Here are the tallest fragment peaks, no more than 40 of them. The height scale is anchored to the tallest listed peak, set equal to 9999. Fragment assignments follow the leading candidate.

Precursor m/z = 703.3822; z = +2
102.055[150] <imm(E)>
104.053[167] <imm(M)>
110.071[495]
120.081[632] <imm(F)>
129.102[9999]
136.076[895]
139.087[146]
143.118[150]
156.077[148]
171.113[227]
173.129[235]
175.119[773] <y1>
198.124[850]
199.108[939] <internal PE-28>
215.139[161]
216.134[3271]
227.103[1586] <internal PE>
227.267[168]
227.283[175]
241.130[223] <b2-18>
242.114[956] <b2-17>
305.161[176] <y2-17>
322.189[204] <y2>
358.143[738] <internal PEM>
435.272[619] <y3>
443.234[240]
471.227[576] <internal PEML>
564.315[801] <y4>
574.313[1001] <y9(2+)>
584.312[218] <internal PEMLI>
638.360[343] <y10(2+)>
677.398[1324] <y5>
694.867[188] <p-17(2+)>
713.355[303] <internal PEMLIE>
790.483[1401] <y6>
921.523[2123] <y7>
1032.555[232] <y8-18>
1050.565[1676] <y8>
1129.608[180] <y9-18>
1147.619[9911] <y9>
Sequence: [Carbamyl]-SKPEMLIELFR
Reliability: 0.90
Other candidates: none found
Modifications: carbamylation on the N-terminus
Precursor error: +4.5 ppm
Cleavages seen: 10 of 10
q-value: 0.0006
Precursor neutral mass: 1404.750 Da

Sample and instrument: The protein sample was treated with trypsin for digestion. Dissociation method: HCD.